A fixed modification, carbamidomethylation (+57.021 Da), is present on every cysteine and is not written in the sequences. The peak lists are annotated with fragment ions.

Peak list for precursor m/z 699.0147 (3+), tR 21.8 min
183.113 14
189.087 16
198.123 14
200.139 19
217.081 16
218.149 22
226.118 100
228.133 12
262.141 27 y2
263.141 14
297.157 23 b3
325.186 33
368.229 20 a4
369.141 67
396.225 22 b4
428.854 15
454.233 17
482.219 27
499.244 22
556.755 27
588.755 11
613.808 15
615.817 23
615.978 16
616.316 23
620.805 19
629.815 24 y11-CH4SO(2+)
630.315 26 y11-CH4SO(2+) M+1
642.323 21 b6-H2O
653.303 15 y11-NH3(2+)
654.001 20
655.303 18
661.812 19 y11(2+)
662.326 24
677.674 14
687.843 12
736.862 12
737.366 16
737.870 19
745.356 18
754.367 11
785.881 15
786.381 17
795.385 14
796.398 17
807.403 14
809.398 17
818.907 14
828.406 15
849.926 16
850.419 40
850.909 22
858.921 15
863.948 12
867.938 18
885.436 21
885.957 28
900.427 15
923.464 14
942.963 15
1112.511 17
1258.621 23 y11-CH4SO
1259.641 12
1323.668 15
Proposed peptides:
1. APQVYTIPPPKEQM(ox)AKDK with a calcium ion in place of two protons (+37.947 Da); the site is not settled	outside chance
2. APQVYTIPP(ox)PKEQMAKDK + a calcium ion in place of two protons (+37.947 Da) (site open)	outside chance
3. APQVYTIP(ox)PPKEQMAKDK, carrying a calcium ion in place of two protons (+37.947 Da) at an undetermined site	outside chance
Neutral mass: 2094.022 Da

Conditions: Enzyme used for proteolysis: trypsin. The spectra come from Q Exactive, and fragmentation was by HCD.